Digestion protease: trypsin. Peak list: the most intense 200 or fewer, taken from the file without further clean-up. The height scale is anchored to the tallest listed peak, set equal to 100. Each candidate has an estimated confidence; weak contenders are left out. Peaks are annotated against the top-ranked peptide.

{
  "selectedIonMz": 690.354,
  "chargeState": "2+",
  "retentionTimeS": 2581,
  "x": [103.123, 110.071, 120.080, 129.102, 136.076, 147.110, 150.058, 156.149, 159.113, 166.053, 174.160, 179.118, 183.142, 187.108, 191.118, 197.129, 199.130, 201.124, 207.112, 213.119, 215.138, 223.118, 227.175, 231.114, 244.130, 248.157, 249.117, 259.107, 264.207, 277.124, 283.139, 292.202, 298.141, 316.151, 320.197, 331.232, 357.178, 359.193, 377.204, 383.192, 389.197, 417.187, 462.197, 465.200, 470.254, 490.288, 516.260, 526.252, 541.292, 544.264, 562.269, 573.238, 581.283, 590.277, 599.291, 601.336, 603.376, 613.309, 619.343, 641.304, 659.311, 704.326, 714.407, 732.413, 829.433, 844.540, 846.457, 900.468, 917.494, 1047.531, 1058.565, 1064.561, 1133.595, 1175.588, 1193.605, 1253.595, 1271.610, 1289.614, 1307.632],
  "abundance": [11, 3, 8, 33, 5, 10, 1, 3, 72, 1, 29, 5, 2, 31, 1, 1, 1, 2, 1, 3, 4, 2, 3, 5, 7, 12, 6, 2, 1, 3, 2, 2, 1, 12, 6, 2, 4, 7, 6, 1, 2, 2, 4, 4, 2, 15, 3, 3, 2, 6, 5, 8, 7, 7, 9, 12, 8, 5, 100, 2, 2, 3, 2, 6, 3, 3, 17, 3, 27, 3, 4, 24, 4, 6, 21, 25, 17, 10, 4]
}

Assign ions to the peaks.
377.204 = y3, 490.288 = y4, 603.376 = y5, 732.413 = y6, 846.457 = y7, 917.494 = y8, 1064.561 = y9, 1193.605 = y10, 187.108 = b2, 316.151 = b3, 129.102 = y1-H2O, 359.193 = y3-H2O, 714.407 = y6-H2O, 829.433 = y7-NH3, 900.468 = y8-NH3, 1047.531 = y9-NH3, 1175.588 = y10-H2O, 298.141 = b3-H2O, 159.113 = a2, 227.175 = internal-IL, 357.178 = internal-NEI, 462.197 = internal-EFAN, 120.080 = F immonium

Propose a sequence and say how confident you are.
SVEFANEILETK
Estimated confidence: confident